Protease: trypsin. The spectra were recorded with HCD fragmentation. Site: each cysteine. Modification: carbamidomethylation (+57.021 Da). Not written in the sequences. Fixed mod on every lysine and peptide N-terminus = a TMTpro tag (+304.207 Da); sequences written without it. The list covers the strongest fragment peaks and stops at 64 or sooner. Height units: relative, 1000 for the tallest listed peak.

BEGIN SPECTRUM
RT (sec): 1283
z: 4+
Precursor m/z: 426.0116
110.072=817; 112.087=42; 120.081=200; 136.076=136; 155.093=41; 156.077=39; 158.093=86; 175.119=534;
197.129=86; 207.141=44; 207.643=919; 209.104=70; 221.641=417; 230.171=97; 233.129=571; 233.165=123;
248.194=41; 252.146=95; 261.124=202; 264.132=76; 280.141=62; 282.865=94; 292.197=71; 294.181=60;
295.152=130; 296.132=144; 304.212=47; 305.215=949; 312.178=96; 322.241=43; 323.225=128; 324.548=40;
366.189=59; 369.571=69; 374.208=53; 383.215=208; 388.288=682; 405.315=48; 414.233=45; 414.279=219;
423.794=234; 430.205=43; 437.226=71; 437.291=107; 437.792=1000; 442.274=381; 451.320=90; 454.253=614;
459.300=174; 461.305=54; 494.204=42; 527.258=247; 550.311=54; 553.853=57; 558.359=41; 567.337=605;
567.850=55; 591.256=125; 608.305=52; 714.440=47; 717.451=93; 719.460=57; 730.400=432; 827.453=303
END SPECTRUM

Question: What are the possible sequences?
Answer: HKPYLAAHR (prob. 0.99)

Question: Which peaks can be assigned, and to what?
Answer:
* 110.072 = immonium H
* 112.087 = immonium R-NH3
* 136.076 = immonium Y
* 158.093 = y1-NH3
* 175.119 = y1
* 209.104 = internal AH
* 221.641 = b1^2
* 233.129 = internal PY-CO
* 261.124 = internal PY
* 280.141 = internal AAH
* 292.197 = b2^3
* 295.152 = y2-NH3
* 305.215 = whole tag
* 312.178 = y2
* 324.548 = b3^3
* 366.189 = y3-NH3
* 374.208 = internal PYL
* 383.215 = y3
* 414.233 = y7^2
* 414.279 = a1
* 437.226 = y4-NH3
* 437.792 = b2^2
* 442.274 = b1
* 454.253 = y4
* 550.311 = y5-NH3
* 567.337 = y5
* 567.850 = b4^2
* 730.400 = y6
* 827.453 = y7

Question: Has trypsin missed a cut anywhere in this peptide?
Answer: Missed sites: 0.